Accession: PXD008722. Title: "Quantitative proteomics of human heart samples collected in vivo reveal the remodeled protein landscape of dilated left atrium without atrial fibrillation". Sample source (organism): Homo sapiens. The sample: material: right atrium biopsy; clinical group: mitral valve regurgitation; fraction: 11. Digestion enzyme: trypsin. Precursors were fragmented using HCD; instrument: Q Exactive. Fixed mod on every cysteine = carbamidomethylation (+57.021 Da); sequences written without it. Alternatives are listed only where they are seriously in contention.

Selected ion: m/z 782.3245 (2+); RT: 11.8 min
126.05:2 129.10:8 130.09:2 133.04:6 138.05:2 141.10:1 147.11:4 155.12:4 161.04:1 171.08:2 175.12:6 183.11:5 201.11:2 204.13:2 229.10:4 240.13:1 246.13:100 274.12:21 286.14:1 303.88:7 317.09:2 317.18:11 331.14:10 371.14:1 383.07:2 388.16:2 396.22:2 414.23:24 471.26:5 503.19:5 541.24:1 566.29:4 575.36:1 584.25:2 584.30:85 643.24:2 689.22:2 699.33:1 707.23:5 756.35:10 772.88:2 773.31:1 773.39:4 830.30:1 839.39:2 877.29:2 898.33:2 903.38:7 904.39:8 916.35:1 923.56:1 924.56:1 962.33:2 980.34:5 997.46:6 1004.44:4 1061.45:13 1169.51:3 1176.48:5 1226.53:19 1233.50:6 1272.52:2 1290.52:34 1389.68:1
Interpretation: CIGGDGTM[Oxidation]GDP[Oxidation]GPP[Oxidation]GK
How sure: 90%
Mods: oxidation on M8, oxidation on P11 and oxidation on P14 | Chemical formula: C61H98N18O26S2 | Share of listed intensity explained: 84% | Backbone bonds with an ion: 14 of 15 | Source protein: Collagen alpha-6(VI) chain (COL6A6, A6NMZ7) | Residues: 1390-1405 | Taxon: Homo sapiens | Neutral mass: 1562.634 Da
Peak identities: {"y1-H2O": 129.10, "y1-NH3": 130.09, "a1": 133.04, "y1": 147.11, "int. P[Oxidation]G": 171.08, "y2": 204.13, "a2": 246.13, "b2": 274.12, "y3": 317.18, "b3": 331.14, "b4": 388.16, "y4-H2O": 396.22, "y4": 414.23, "y5": 471.26, "b5": 503.19, "y6": 584.30, "y7": 699.33, "y8": 756.35, "precursor-H2O²⁺": 773.31, "y9-CH4SO": 839.39, "y9": 903.38, "b10-CH4SO": 916.35, "b10-H2O": 962.33, "b10": 980.34, "y11-CH4SO": 997.46, "y10": 1004.44, "y11": 1061.45, "y13-CH4SO": 1169.51, "y12": 1176.48, "y14-CH4SO": 1226.53, "y13": 1233.50, "y14-H2O": 1272.52, "y14": 1290.52}